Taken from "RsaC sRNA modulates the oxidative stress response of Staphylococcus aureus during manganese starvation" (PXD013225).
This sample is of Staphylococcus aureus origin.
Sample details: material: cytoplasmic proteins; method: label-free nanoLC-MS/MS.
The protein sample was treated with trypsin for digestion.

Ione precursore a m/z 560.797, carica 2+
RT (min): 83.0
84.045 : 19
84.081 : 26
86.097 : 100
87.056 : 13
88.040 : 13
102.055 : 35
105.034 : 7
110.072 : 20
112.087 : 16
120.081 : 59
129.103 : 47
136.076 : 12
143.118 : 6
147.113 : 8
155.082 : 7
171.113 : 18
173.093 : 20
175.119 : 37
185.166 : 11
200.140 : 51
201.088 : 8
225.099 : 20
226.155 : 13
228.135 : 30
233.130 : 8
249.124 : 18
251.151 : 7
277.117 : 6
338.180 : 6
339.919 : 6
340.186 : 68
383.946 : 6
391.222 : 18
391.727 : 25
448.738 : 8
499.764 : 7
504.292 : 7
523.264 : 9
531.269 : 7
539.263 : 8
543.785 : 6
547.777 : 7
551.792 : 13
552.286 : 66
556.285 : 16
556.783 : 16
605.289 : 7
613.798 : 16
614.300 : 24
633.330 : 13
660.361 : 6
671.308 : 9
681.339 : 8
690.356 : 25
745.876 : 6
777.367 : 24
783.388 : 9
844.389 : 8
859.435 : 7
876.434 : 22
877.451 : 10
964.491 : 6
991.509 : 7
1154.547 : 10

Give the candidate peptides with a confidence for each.
NLVDRFNSR, highly likely

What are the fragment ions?
* 86.097 = immonium L/I
* 87.056 = a1
* 88.040 = immonium D
* 112.087 = immonium R-NH3
* 120.081 = immonium F
* 175.119 = y1
* 200.140 = a2
* 228.135 = b2
* 340.186 = y5++
* 523.264 = y4
* 551.792 = prec-H2O++
* 552.286 = prec-NH3++
* 777.367 = y6-NH3
* 859.435 = b7
* 876.434 = y7-NH3

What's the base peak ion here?
The ion observed at m/z 86.097 is immonium L/I. It represents the immonium ion of leucine or isoleucine.